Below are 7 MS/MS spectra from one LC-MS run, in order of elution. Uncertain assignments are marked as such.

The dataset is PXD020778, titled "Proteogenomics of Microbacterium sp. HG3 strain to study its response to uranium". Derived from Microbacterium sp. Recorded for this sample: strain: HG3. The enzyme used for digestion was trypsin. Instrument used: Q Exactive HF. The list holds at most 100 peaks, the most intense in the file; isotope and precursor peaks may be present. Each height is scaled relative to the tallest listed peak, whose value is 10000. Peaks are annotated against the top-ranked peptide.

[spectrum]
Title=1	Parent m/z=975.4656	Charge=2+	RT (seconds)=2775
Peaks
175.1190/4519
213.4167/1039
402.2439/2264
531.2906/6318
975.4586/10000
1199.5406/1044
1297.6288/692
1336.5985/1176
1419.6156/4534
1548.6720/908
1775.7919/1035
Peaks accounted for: 175.1190 [y1 +R] | 402.2439 [y4 +GVA] | 531.2906 [y5 +E] | 1419.6156 [b13] | 1548.6720 [b14 +E] | 1775.7919 [b17 +GVA] | 1199.5406 [y11-NH3] | 975.4586 [prec^2+]
Potential peptides: {"EFGATDIVEERGDEGVAR": "60%"}
Observed mass: 1948.917 Da

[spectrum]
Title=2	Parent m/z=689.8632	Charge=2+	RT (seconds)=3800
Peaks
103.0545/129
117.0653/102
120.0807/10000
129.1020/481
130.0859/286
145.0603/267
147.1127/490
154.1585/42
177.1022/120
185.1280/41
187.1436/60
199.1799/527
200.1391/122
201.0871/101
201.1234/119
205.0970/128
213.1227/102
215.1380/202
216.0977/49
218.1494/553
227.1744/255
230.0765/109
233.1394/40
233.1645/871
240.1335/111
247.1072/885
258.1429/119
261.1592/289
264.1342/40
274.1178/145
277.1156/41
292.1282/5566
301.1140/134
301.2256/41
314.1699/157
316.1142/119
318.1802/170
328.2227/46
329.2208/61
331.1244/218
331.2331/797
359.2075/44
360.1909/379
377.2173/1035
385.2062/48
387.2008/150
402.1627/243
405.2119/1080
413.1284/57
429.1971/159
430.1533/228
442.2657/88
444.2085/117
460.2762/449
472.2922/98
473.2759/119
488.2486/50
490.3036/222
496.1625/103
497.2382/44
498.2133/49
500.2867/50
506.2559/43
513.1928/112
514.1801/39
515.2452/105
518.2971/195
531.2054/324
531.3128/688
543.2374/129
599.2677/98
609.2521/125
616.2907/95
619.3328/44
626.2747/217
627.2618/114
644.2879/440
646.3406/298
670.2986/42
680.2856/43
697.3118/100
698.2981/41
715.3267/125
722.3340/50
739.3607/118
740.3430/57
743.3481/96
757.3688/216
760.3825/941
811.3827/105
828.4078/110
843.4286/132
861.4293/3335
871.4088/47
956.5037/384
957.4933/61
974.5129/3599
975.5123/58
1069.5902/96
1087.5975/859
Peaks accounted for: 147.1127 [y1 +K] | 218.1494 [y2 +A] | 331.2331 [y3 +L] | 460.2762 [y4 +E] | 531.3128 [y5 +A] | 646.3406 [y6 +D] | 760.3825 [y7 +N] | 861.4293 [y8 +T] | 974.5129 [y9 +L] | 1087.5975 [y10 +I] | 145.0603 [b2 +SG] | 292.1282 [b3 +F] | 405.2119 [b4 +I] | 518.2971 [b5 +L] | 129.1020 [y1-H2O] | 130.0859 [y1-NH3] | 200.1391 [y2-H2O] | 201.1234 [y2-NH3] | 442.2657 [y4-H2O] | 956.5037 [y9-H2O] | 957.4933 [y9-NH3] | 1069.5902 [y10-H2O] | 274.1178 [b3-H2O] | 387.2008 [b4-H2O] | 500.2867 [b5-H2O] | 117.0653 [a2] | 264.1342 [a3] | 377.2173 [a4] | 490.3036 [a5] | 177.1022 [internal GF-CO] | 185.1280 [internal LA] | 187.1436 [internal LT-CO] | 199.1799 [internal IL-CO] | 201.0871 [internal AE] | 205.0970 [internal GF] | 215.1380 [internal LT] | 216.0977 [internal TN] | 227.1744 [internal IL] | 230.0765 [internal ND] | 233.1645 [internal FI-CO] | 261.1592 [internal FI] | 301.1140 [internal NDA] | 314.1699 [internal AEL] | 316.1142 [internal DAE] | 318.1802 [internal GFI] | 328.2227 [internal ILT] | 331.1244 [internal TND] | 385.2062 [internal AELA] | 402.1627 [internal TNDA] | 429.1971 [internal DAEL] | 430.1533 [internal NDAE] | 444.2085 [internal LTND] | 120.0807 [F immonium] | 975.5123 [y9 isotope]
Potential peptides: {"SGFILTNDAELAK": "99%"}
Calculated monoisotopic mass: 1377.7140 Da
Precursor mass error: -1.6 ppm
Observed mass: 1377.712 Da
Residues whose order the peaks leave open: S1-G2

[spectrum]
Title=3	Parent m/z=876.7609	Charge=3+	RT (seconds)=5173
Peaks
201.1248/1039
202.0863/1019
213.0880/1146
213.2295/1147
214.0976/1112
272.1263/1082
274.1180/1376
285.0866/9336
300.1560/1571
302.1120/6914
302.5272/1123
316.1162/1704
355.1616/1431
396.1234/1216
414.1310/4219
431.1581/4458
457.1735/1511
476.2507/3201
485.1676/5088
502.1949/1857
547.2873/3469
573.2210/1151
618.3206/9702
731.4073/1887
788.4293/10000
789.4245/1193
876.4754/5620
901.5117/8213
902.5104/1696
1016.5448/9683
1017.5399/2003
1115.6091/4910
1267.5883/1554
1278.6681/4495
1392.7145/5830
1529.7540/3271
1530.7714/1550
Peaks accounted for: 476.2507 [y4] | 547.2873 [y5 +A] | 618.3206 [y6 +A] | 731.4073 [y7 +I] | 788.4293 [y8 +G] | 901.5117 [y9 +L] | 1016.5448 [y10 +D] | 1115.6091 [y11 +V] | 1278.6681 [y12 +Y] | 1392.7145 [y13 +N] | 1529.7540 [y14 +H] | 302.1120 [b2 +WD] | 431.1581 [b3 +E] | 502.1949 [b4 +A] | 573.2210 [b5 +A] | 274.1180 [a2] | 272.1263 [internal EAA] | 300.1560 [internal GEI] | 316.1162 [internal DEA] | 902.5104 [y9 isotope] | 1017.5399 [y10 isotope]
Potential peptides: {"WDEAAGEIVQHNYVDLGIAAATER": "99%"}
Calculated monoisotopic mass: 2627.2616 Da
Precursor mass error: -0.3 ppm
Observed mass: 2627.261 Da
Residues whose order the peaks leave open: W1-D2, G6-Q10, A21-R24

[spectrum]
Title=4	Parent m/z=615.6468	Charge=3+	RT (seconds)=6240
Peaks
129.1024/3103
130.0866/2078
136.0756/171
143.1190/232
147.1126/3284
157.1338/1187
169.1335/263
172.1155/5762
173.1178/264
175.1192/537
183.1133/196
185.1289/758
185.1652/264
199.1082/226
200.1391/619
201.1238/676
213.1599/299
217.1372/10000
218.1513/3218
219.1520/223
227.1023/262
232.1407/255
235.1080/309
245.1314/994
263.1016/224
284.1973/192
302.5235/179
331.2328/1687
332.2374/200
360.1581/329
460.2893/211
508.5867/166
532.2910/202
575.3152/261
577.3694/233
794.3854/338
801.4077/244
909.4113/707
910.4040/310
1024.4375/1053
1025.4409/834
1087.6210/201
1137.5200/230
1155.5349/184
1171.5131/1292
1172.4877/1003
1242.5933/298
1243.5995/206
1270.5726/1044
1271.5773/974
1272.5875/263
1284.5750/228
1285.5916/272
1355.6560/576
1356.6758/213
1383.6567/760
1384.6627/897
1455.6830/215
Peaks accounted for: 147.1126 [y1 +K] | 218.1513 [y2 +A] | 331.2328 [y3 +L] | 577.3694 [y5 +FV] | 245.1314 [b2 +ML] | 360.1581 [b3 +D] | 129.1024 [y1-H2O] | 130.0866 [y1-NH3] | 200.1391 [y2-H2O] | 201.1238 [y2-NH3] | 217.1372 [a2] | 157.1338 [internal LA-CO] | 185.1289 [internal LA] | 185.1652 [internal VL-CO] | 213.1599 [internal VL] | 235.1080 [internal DF-CO] | 263.1016 [internal DF] | 284.1973 [internal VLA] | 532.2910 [internal DFIR] | 219.1520 [y2 isotope] | 332.2374 [y3 isotope]
Potential peptides: {"MLDFIRFDDDFVLAK": "90%"}
Calculated monoisotopic mass: 1843.9179 Da
Precursor mass error: +0.4 ppm
Observed mass: 1843.919 Da
Residues whose order the peaks leave open: M1-L2, F4-D10, F11-V12

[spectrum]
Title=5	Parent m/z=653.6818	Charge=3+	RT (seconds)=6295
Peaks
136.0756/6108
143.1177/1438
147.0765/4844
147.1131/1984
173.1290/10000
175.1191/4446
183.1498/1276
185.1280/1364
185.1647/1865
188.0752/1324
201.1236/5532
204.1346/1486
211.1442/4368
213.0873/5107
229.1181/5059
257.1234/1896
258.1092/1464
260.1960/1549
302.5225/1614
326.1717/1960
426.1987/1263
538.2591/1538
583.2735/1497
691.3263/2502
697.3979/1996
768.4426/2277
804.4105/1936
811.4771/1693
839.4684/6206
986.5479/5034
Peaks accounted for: 147.0765 [y1 +Q] | 697.3979 [b7] | 768.4426 [b8 +A] | 839.4684 [b9 +A] | 986.5479 [b10 +F] | 257.1234 [y2-H2O] | 258.1092 [y2-NH3] | 583.2735 [y5-NH3] | 811.4771 [a9] | 326.1717 [internal PDL] | 136.0756 [Y immonium]
Potential peptides: {"ARVDALAAAFPLYPDLQQ": "90%"}
Calculated monoisotopic mass: 1958.0262 Da
Precursor mass error: -1.3 ppm
Observed mass: 1958.024 Da
Residues whose order the peaks leave open: A1-A7, P11-Q17

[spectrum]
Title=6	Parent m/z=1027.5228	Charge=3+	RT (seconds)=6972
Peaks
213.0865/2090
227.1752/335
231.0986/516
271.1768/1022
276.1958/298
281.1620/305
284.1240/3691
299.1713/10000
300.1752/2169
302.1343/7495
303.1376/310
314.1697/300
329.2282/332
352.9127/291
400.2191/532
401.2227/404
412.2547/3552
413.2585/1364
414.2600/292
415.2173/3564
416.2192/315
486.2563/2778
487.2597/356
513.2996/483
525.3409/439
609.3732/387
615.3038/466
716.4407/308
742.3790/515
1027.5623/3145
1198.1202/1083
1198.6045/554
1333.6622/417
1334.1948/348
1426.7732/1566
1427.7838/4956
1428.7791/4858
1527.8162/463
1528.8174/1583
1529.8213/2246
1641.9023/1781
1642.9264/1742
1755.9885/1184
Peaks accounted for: 1198.1202 [y21^2+] | 1333.6622 [y24^2+ +AEA] | 231.0986 [b2 +[Acetyl]-ST] | 302.1343 [b3 +A] | 415.2173 [b4 +I] | 486.2563 [b5 +A] | 615.3038 [b6 +E] | 213.0865 [b2-H2O] | 284.1240 [b3-H2O] | 314.1697 [internal IAE] | 400.2191 [internal TGIQ] | 303.1376 [b3 isotope] | 416.2192 [b4 isotope] | 487.2597 [b5 isotope]
Potential peptides: {"[Acetyl]-STAIAEAPADTTEETGIQSFIVTFNIRR": "60%"}
Observed mass: 3079.547 Da
Probable second peptide in the scan: NAIIITPSADLDLAVADLVK, charge 2, m/z 1026.58; its peaks: 299.1713 [b3] | 412.2547 [b4] | 525.3409 [b5] | 1426.7732 [y14]

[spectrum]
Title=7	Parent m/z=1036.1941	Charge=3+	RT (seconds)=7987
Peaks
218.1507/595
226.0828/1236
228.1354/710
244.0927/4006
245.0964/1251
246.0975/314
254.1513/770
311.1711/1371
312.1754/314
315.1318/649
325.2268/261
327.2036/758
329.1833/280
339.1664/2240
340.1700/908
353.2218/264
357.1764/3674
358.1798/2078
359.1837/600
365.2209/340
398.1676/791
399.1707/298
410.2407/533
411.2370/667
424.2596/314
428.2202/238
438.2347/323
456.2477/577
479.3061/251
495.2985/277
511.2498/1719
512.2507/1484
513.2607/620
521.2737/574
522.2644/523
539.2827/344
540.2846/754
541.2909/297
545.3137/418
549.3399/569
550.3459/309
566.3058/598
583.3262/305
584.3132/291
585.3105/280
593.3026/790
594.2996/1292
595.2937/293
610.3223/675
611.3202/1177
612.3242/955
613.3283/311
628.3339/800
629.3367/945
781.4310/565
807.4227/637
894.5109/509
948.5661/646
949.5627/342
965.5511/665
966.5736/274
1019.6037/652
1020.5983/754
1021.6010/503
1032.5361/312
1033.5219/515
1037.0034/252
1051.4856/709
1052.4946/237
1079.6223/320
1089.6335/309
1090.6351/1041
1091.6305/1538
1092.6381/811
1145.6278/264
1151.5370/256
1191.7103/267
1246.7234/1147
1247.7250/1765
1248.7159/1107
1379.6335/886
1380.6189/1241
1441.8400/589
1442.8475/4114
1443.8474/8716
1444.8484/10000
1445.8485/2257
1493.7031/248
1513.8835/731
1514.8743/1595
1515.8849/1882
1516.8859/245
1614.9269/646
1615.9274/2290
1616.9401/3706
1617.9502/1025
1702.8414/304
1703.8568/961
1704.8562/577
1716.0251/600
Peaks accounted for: 545.3137 [y4] | 807.4227 [y6 +FD] | 1051.4856 [y8 +ED] | 1379.6335 [y11 +NDV] | 1702.8414 [y14 +PLI] | 1032.5361 [b10] | 1145.6278 [b11 +L] | 228.1354 [a3] | 1052.4946 [y8 isotope]
Potential peptides: {"TPGHNPLMLALTGTPLINDVEDFDAIWR": "90%"}
Calculated monoisotopic mass: 3105.5594 Da
Precursor mass error: +0.4 ppm
Observed mass: 3105.560 Da
Residues whose order the peaks leave open: T1-A10, T12-T14, P15-I17, N18-V20, E21-D22, F23-D24, A25-R28
Probable second peptide in the scan: ENLVTAPVGVAAGEVIALFAK, charge 2, m/z 1035.09; its peaks: 218.1507 [y2] | 244.0927 [b2] | 357.1764 [b3] | 365.2209 [y3] | 456.2477 [b4] | 549.3399 [y5] | 628.3339 [b6] | 1089.6335 [y11]